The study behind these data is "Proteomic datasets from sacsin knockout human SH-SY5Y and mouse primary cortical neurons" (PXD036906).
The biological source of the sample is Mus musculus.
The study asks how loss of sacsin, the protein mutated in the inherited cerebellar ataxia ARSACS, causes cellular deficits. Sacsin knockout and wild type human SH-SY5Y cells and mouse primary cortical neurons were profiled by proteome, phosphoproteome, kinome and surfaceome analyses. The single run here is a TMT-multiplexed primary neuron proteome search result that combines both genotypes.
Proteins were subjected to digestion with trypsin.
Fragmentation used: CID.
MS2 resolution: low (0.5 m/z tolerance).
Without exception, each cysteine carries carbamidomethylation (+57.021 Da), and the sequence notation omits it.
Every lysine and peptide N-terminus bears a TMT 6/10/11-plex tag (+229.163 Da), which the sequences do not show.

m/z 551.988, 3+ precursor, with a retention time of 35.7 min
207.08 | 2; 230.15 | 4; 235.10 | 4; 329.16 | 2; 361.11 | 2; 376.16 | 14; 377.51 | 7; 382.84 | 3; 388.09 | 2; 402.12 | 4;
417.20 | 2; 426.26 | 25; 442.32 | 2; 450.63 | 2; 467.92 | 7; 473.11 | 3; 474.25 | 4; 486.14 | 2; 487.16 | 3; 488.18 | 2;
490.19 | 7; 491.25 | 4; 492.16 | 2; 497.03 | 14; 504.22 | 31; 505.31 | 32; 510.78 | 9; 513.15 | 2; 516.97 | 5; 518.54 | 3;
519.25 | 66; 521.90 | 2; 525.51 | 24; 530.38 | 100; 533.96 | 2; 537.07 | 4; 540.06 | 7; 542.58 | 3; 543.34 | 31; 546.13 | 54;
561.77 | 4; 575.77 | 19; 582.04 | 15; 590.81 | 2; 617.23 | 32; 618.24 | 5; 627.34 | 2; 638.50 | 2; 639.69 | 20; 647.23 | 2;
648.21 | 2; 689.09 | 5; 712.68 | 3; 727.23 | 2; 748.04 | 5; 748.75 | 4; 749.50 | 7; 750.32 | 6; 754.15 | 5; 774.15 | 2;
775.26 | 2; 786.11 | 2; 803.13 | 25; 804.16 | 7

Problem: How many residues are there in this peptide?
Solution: 10 residues long.

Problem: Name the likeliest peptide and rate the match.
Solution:
1. MITNNPHLQK | confident

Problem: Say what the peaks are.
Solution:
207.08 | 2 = n/a; 230.15 | 4 = n/a; 235.10 | 4 = n/a; 329.16 | 2 = n/a; 361.11 | 2 = n/a; 376.16 | 14 = y1; 377.51 | 7 = n/a; 382.84 | 3 = n/a; 388.09 | 2 = n/a; 402.12 | 4 = n/a;
417.20 | 2 = n/a; 426.26 | 25 = y5++; 442.32 | 2 = n/a; 450.63 | 2 = n/a; 467.92 | 7 = n/a; 473.11 | 3 = n/a; 474.25 | 4 = b2; 486.14 | 2 = n/a; 487.16 | 3 = n/a; 488.18 | 2 = n/a;
490.19 | 7 = n/a; 491.25 | 4 = n/a; 492.16 | 2 = n/a; 497.03 | 14 = n/a; 504.22 | 31 = y2; 505.31 | 32 = n/a; 510.78 | 9 = n/a; 513.15 | 2 = n/a; 516.97 | 5 = n/a; 518.54 | 3 = n/a;
519.25 | 66 = b7++; 521.90 | 2 = n/a; 525.51 | 24 = n/a; 530.38 | 100 = n/a; 533.96 | 2 = n/a; 537.07 | 4 = n/a; 540.06 | 7 = n/a; 542.58 | 3 = n/a; 543.34 | 31 = n/a; 546.13 | 54 = precursor-H2O+++;
561.77 | 4 = n/a; 575.77 | 19 = b8++; 582.04 | 15 = y8-H2O++ or y8-NH3++; 590.81 | 2 = y8++; 617.23 | 32 = y3; 618.24 | 5 = y3 isotope; 627.34 | 2 = n/a; 638.50 | 2 = n/a; 639.69 | 20 = b9++; 647.23 | 2 = y9++;
648.21 | 2 = n/a; 689.09 | 5 = n/a; 712.68 | 3 = n/a; 727.23 | 2 = n/a; 748.04 | 5 = n/a; 748.75 | 4 = n/a; 749.50 | 7 = n/a; 750.32 | 6 = n/a; 754.15 | 5 = n/a; 774.15 | 2 = n/a;
775.26 | 2 = n/a; 786.11 | 2 = n/a; 803.13 | 25 = b5; 804.16 | 7 = b5 isotope

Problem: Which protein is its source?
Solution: Metabotropic glycine receptor (Gpr158, Q8C419), residues 733 to 742.